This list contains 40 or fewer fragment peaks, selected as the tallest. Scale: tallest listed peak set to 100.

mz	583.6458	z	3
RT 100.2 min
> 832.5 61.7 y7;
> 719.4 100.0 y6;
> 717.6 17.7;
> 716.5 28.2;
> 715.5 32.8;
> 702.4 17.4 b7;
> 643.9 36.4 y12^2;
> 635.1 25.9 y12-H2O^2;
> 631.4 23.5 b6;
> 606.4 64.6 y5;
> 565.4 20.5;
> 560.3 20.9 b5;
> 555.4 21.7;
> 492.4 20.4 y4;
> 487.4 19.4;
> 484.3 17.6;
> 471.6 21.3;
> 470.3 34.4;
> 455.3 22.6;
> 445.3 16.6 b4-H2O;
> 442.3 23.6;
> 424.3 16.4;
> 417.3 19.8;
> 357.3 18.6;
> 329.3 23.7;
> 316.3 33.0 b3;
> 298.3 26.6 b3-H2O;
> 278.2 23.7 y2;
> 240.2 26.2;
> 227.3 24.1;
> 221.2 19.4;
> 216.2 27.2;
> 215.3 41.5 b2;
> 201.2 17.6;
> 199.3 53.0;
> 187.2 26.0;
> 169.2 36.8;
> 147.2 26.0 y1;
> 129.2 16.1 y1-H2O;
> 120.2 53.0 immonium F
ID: VDTFPAASQLINTLMK (secure, 99%)
Mods: none; Chemical formula: C78H129N19O24S; Mass error: -1.3 ppm; Explained intensity: 52%; Bonds covered: 12 of 15; Precursor neutral mass: 1747.916 Da; Order taken from the database: V1-D2, S8-Q9, T13-L14

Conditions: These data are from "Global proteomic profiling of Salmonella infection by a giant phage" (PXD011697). The origin of the sample is Salmonella phage SPN3US. Conditions of this sample: material: cells; medium: M9CA medium with glucose. The digesting enzyme was trypsin. Note that the instrument was Orbitrap Fusion Lumos. Fragment masses are of low resolution, good to about 0.5 m/z.